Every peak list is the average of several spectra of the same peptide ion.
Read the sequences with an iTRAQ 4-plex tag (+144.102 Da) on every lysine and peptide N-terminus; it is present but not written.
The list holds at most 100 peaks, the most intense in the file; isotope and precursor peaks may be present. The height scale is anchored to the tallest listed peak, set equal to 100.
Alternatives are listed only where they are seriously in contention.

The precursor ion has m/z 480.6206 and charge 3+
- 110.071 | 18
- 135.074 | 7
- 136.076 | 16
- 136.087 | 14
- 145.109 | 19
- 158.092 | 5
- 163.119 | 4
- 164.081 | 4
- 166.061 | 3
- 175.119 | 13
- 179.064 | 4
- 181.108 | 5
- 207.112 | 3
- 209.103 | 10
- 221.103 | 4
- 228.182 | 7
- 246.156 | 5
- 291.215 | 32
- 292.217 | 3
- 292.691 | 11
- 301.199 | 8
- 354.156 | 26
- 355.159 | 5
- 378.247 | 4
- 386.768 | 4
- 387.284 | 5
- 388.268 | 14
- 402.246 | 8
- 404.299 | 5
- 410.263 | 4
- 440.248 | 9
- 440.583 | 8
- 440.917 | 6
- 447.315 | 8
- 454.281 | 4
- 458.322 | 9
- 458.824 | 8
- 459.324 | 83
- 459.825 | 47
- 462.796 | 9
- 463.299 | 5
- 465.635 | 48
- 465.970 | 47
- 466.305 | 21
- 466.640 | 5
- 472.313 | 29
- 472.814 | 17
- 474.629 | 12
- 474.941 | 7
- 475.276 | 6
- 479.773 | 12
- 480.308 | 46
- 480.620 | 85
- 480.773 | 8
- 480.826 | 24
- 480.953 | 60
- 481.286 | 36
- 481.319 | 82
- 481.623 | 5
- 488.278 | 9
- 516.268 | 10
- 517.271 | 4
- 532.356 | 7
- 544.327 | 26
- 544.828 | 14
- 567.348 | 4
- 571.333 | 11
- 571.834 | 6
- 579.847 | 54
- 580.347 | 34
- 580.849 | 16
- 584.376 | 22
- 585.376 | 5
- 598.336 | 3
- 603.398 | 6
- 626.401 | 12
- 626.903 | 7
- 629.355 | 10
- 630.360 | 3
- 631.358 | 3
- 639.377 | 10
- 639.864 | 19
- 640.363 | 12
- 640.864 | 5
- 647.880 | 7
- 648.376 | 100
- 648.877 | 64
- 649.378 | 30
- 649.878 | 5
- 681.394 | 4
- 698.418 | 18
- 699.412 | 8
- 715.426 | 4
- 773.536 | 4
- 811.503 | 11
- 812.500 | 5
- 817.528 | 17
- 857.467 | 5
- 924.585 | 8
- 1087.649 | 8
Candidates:
1. HAYLLNHKR [confident]
Mods: only the fixed ones
Molecular formula: C60[13C]6H106N20[15N]2O14
Matched intensity: 37%
Cleavages seen: 8 of 8
Peaks accounted for: 175.119 (y1), 447.315 (y2), 584.376 (y3), 292.691 (y3^2), 698.418 (y4), 811.503 (y5), 924.585 (y6), 462.796 (y6^2), 1087.649 (y7), 544.327 (y7^2), 579.847 (y8^2), 516.268 (b3), 629.355 (b4), 158.092 (y1-NH3), 567.348 (y3-NH3), 681.394 (y4-NH3), 454.281 (y6-NH3^2), 571.333 (y8-NH3^2), 488.278 (a3), 474.941 (parent-NH3^3), 480.620 (parent^3), 110.071 (immonium H), 136.076 (immonium Y), 145.109 (tag ion), 463.299 (y6^2 isotope), 475.276 (parent-NH3^3 isotope), 480.953 (parent^3 isotope), 481.286 (parent^3 2nd isotope), 481.623 (parent^3 3rd isotope), 517.271 (b3 isotope), 544.828 (y7^2 isotope), 571.834 (y8-NH3^2 isotope), 580.347 (y8^2 isotope), 580.849 (y8^2 2nd isotope), 585.376 (y3 isotope), 630.360 (b4 isotope), 699.412 (y4 isotope), 812.500 (y5 isotope)

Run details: The origin of the sample is Plasmodium falciparum. Fragmentation mode: HCD.